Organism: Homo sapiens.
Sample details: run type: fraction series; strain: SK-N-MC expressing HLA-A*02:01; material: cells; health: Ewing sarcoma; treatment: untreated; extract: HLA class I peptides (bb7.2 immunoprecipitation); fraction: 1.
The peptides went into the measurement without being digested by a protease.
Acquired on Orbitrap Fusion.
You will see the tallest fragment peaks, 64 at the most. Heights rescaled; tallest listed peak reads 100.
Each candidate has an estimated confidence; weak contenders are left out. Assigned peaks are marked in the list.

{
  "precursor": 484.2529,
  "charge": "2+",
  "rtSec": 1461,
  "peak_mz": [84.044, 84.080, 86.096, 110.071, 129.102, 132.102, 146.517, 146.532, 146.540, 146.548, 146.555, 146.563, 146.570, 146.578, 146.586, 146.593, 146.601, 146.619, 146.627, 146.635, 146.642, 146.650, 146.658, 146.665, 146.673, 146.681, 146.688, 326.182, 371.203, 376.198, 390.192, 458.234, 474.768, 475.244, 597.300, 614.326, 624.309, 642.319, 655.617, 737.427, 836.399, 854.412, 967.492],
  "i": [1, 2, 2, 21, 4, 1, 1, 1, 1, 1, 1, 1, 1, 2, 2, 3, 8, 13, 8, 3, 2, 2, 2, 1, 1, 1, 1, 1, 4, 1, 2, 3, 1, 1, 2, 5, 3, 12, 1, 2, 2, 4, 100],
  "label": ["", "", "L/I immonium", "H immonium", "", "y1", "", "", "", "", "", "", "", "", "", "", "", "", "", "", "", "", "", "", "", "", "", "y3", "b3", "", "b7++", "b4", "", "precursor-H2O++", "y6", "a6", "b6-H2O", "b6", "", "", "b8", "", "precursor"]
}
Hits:
* RVDSPSHGL (prob. 99%)
Modified residues: none
Formula: C40H66N14O14
Calculated mass: 966.4883 Da
Matched intensity: 67%
Cleavages seen: 5 of 8
Protein's organism: Homo sapiens
Measured neutral mass: 966.491 Da
Residues the ladder does not order: R1-D3, P5-S6